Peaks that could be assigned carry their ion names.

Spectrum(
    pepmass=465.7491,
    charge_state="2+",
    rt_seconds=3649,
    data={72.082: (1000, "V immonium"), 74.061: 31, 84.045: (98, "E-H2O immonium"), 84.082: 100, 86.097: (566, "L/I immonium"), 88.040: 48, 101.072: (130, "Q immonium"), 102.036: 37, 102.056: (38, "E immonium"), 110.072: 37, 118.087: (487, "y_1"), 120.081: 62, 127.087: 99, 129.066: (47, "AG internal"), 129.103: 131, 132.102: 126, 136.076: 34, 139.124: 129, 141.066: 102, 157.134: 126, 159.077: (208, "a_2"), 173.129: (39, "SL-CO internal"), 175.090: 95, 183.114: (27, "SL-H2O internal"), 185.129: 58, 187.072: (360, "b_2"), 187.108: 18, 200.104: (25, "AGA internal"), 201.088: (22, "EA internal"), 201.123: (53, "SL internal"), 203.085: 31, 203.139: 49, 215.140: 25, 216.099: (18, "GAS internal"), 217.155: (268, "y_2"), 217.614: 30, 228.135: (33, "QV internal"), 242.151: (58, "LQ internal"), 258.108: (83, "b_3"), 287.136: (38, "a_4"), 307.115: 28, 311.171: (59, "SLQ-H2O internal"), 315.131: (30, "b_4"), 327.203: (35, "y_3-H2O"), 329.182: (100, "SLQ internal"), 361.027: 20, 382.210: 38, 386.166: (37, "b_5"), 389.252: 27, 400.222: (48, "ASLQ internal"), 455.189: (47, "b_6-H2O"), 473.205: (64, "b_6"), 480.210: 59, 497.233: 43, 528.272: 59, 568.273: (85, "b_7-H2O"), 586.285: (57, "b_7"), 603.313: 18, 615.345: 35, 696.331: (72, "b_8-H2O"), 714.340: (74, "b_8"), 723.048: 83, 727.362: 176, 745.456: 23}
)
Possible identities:
1) GEAGASLQVV | secure, 99%
PTMs: none
Residues the ladder does not order: G1-E2

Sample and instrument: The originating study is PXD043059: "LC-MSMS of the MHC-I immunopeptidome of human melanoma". The sample under study is from Homo sapiens. Sample details: extract: MHC class I immunoprecipitated peptides. A protease was not used on the sample before the peptides were measured. Tandem mass spectra were obtained on orbitrap.